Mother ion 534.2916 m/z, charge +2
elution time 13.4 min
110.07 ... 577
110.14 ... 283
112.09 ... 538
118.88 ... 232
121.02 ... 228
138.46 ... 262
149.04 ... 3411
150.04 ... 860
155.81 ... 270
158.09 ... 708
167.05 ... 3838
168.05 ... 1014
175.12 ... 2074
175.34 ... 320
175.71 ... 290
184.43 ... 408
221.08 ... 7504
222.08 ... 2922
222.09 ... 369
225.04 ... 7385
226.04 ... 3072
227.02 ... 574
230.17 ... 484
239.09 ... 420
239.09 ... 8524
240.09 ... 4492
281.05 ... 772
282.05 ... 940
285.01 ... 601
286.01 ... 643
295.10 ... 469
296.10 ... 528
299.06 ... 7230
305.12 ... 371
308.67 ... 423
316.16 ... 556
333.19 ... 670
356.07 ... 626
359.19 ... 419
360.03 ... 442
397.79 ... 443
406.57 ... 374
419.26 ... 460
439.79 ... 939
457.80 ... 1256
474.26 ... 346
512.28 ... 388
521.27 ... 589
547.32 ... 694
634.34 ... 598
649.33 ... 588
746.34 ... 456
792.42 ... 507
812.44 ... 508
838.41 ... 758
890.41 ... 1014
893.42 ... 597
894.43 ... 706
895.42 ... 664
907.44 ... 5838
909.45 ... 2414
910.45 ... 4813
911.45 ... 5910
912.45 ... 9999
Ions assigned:
m/z 112.09: immonium R-NH3
m/z 158.09: y1-NH3
m/z 175.12: y1
m/z 316.16: y3-NH3
m/z 333.19: y3
m/z 419.26: b1
m/z 521.27: y5
m/z 547.32: b2
m/z 634.34: b3
m/z 649.33: y6
m/z 792.42: b5
Candidates, best first:
1. (tmtpro)-NQSTGTR (prob. 0.90)
Formula: C36[13C]7H75N13[15N]2O16
Precursor error: -0.5 ppm
Matched intensity: 7%
Bond coverage: 6 of 6
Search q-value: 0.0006
Taxon: Mus musculus
Order taken from the database: none

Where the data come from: The sample was obtained from Mus musculus. The enzyme used for digestion was trypsin. The mass spectrometer used for acquisition was Orbitrap Fusion Lumos.